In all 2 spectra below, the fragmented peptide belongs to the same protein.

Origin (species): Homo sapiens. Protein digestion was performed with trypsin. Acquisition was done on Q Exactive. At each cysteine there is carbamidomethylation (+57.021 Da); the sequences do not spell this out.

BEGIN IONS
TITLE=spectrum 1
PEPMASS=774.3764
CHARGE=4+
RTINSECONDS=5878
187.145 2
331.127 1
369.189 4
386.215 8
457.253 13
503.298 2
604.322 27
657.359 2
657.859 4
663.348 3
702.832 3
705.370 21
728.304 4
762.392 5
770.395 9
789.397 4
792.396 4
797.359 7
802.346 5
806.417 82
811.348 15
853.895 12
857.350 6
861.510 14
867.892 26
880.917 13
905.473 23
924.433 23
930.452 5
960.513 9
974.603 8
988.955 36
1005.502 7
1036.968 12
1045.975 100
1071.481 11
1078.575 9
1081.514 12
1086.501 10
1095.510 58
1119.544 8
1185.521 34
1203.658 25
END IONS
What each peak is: b3 (331.127); y3-NH3 (369.189); y3 (386.215); y4 (457.253); y5 (604.322); internal PDSHLI (663.348); y6 (705.370); b6 (728.304); y7-NH3 (789.397); b14-H2O²⁺ (802.346); y7 (806.417); b14²⁺ (811.348); b7 (857.350); b15²⁺ (867.892); b16²⁺ (924.433); b17²⁺ (988.955); b18-H2O²⁺ (1036.968); b18²⁺ (1045.975); b9 (1071.481); b19-H2O²⁺ (1086.501); b19²⁺ (1095.510); b10 (1185.521)
Sequence: SQDPYHETLNPDSHLIENVVTTFAPNR
Certainty: confident, 99%

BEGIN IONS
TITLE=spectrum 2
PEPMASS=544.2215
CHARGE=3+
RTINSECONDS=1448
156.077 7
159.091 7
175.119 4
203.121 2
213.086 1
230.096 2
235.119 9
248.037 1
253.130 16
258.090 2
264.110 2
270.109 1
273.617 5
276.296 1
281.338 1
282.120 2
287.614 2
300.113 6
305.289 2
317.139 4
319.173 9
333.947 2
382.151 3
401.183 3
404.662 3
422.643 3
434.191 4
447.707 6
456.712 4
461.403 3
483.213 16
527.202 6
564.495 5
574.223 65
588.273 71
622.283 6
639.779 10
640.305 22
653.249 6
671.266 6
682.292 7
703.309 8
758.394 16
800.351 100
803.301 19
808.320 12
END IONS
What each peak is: y1 (175.119); internal PD (213.086); internal PC-CO (230.096); internal PC (258.090); internal PDG (270.109); b4²⁺ (287.614); b2-NH3 (300.113); b2 (317.139); y3 (319.173); b4 (574.223); y6 (588.273); y8 (800.351)
Sequence: CRPCPCPDGPDSGR
Certainty: confident, 99%

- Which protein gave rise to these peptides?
  Laminin subunit beta-1 (LAMB1, P07942).